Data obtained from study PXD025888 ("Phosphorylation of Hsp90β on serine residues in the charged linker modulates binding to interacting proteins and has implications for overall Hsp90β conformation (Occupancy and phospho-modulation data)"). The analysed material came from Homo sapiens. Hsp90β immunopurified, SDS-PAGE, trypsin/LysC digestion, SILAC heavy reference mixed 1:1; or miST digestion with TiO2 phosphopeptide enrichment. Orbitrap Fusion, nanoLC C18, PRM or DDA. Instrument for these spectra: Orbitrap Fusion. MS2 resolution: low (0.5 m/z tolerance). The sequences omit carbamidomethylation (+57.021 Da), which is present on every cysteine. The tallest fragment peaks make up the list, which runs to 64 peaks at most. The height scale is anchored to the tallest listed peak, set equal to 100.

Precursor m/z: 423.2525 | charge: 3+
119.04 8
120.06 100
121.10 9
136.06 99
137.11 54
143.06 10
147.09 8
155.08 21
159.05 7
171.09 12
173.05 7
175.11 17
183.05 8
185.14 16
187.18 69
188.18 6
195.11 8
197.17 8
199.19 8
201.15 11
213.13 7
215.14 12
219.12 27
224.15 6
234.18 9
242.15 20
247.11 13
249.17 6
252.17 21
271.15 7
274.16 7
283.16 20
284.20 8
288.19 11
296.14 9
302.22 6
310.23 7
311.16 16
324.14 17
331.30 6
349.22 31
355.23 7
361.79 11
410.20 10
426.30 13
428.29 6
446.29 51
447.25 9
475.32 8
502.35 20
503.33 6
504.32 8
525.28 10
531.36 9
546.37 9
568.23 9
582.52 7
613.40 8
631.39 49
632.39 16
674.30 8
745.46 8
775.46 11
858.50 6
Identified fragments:
155.08  y1
252.17  y2
349.22  y3
175.11  y3++
446.29  y4
582.52  y5
745.46  y6
858.50  y7
311.16  b2
410.20  b3
234.18  y2-H2O
331.30  y3-H2O
428.29  y4-H2O
283.16  a2
120.06  imm. F
136.06  imm. Y
447.25  y4 M+1
Peptide: YFVLYK(+8)PPPK(+8)
Match confidence: 99%
Mods: a heavy SILAC label on K6 and a heavy SILAC label on K10; Monoisotopic mass: 1266.7347 Da; Mass error: +0.7 ppm; Backbone bonds with an ion: 8 of 9; From protein: Activating signal cointegrator 1 complex subunit 2 (ASCC2, Q9H1I8); Organism: Homo sapiens; Precursor neutral mass: 1266.736 Da